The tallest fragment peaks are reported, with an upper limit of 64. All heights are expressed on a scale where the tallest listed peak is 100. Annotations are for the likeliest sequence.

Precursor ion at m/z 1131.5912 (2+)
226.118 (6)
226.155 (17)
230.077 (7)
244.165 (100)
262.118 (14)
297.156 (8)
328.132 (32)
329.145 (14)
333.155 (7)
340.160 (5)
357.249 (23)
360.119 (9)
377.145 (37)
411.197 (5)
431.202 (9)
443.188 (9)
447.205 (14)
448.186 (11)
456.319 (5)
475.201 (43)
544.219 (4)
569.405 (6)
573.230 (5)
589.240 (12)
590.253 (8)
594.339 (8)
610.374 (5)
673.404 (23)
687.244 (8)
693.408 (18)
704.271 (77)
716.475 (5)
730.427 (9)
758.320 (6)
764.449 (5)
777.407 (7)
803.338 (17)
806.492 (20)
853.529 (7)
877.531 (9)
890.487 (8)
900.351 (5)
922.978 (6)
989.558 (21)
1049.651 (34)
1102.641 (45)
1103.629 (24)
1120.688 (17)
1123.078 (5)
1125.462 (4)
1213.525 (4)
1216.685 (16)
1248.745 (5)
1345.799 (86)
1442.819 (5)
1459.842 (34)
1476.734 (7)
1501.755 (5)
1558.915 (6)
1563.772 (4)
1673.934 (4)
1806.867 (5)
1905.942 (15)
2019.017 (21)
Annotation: 226.118 = internal-PQ, 226.155 = y2-18, 230.077 = internal-ND, 244.165 = y2, 262.118 = internal-FN, 297.156 = internal-PQA, 328.132 = b3, 329.145 = internal-NDV, 333.155 = internal-AFN, 340.160 = internal-NPQ, 357.249 = y3, 377.145 = internal-FND, 411.197 = internal-NPQA, 443.188 = internal-NDVN, 447.205 = a4, 448.186 = internal-AFND, 456.319 = y4, 475.201 = b4, 569.405 = y5, 589.240 = b5, 594.339 = internal-PVHFL, 673.404 = y12^2, 687.244 = b6-17, 693.408 = internal-PVHFLV, 704.271 = b6, 716.475 = y6, 730.427 = y13^2, 803.338 = b7, 853.529 = y7, 900.351 = b8-17, 1049.651 = y9, 1120.688 = y10, 1123.078 = precursor-17^2, 1125.462 = b10-17, 1213.525 = b11, 1248.745 = y11, 1345.799 = y12, 1442.819 = y13-17, 1459.842 = y13, 1558.915 = y14, 1673.934 = y15, 1806.867 = b16, 1905.942 = b17, 2019.017 = b18
What it could be:
- C(+39.99)LAFNDVNPQAPVHFLVIPK	70%

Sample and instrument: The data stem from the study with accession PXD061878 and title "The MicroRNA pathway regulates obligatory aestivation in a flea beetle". The sample originates from Psylliodes chrysocephalus. Conditions of this sample: material: whole body, adult females (pool of 4). Enzymatic digestion was performed using trypsin. Instrument and fragmentation method: Q Exactive, HCD.